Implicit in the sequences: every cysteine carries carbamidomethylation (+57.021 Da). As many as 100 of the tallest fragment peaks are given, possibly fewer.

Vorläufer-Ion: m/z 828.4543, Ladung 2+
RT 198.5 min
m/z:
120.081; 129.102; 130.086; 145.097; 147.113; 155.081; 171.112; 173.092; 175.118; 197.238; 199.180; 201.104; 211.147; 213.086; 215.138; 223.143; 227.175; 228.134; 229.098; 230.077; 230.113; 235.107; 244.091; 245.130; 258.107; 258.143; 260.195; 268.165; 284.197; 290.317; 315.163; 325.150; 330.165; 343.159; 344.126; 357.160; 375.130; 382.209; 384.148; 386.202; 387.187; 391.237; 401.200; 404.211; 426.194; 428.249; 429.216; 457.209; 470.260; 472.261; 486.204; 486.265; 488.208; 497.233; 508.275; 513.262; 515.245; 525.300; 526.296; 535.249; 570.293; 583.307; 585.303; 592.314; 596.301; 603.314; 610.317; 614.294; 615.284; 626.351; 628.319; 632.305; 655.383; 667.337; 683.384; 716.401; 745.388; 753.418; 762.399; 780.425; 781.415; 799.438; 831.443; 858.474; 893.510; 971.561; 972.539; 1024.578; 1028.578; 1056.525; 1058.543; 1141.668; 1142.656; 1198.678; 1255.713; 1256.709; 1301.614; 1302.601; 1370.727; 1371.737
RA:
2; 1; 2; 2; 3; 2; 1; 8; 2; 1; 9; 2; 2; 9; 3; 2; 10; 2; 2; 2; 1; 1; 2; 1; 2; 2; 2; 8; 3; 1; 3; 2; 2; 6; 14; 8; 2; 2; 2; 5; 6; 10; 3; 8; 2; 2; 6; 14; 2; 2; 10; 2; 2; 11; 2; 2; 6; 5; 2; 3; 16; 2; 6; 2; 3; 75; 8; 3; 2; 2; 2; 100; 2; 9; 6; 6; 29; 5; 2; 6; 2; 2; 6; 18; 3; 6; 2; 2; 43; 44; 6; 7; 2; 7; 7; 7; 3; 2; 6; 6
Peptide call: ATLDGGIGLLLPMQEK (confidence 99%)
Bond coverage: 13 of 15
Protein's organism: Homo sapiens
Fragment assignments: y1-H2O = 129.102, y1-NH3 = 130.086, a2 = 145.097, y1 = 147.113, b2-H2O = 155.081, int(GI) = 171.112, b2 = 173.092, int(LL-CO) = 199.180, int(PM-CO) = 201.104, int(TL) = 215.138, int(LL) = 227.175, int(GGI) = 228.134, int(PM) = 229.098, int(DGG) = 230.077, int(QE-CO) = 230.113, int(QE) = 258.107, y2-H2O = 258.143, b3-H2O = 268.165, int(IGL) = 284.197, int(TLD) = 330.165, int(LDGG) = 343.159, int(PMQ) = 357.160, y3-H2O = 386.202, y3-NH3 = 387.187, b4 = 401.200, y3 = 404.211, int(PMQE) = 486.204, b6-H2O = 497.233, b6 = 515.245, y4 = 535.249, b7-H2O = 610.317, y5-H2O = 614.294, y5-NH3 = 615.284, b7 = 628.319, y5 = 632.305, b8-H2O = 667.337, y6 = 745.388, b9-H2O = 780.425, y7 = 858.474, b10-H2O = 893.510, y8 = 971.561, y9 = 1028.578, y10 = 1141.668, y11 = 1198.678, y12 = 1255.713, y12 M+1 = 1256.709, y13 = 1370.727, y13 M+1 = 1371.737

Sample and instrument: Sample: Homo sapiens. The sample: strain: K562; treatment: none (nuclear proteome); extract: nuclear extract, FASP digest; method: label-free, SAX fractionation; fraction: SAX pH 6. Tandem mass spectra were obtained by HCD.